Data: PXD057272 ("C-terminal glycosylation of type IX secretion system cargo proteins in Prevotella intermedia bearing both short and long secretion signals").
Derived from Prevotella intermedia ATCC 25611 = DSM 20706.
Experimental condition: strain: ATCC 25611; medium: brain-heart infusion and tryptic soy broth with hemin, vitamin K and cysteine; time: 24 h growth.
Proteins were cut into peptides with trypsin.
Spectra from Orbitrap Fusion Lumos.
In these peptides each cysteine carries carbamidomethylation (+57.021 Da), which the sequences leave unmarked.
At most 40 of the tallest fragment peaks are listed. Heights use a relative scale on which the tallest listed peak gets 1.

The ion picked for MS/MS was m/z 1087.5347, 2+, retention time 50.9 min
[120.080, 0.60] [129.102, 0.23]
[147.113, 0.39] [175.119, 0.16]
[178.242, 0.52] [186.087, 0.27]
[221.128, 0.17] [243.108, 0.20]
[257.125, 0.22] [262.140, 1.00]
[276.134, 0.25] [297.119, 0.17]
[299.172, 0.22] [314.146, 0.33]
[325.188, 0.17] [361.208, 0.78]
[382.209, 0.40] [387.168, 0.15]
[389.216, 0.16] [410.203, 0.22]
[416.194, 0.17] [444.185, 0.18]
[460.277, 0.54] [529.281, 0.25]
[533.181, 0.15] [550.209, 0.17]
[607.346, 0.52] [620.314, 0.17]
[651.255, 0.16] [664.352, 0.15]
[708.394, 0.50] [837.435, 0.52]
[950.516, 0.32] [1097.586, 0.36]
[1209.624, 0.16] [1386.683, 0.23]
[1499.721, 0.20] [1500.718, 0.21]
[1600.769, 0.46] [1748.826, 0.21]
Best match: IGQGAFTNCQFIETFVVDK 99%
Theoretical neutral mass: 2173.0514 Da; Bonds covered: 12 of 18; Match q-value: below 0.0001; Measured neutral mass: 2173.055 Da
Identified fragments: 120.08 imm. F, 129.10 y1-H2O, 147.11 y1, 186.09 int. GQ, 243.11 int. GQG, 257.13 int. QGA, 262.14 y2, 276.13 int. QF, 299.17 b3, 314.15 int. GQGA, 361.21 y3, 389.22 int. QFI, 410.20 b5-NH3, 460.28 y4, 550.21 int. NCQF, 607.35 y5, 708.39 y6, 837.44 y7, 950.52 y8, 1097.59 y9, 1499.72 y12, 1500.72 y12 isotope, 1600.77 y13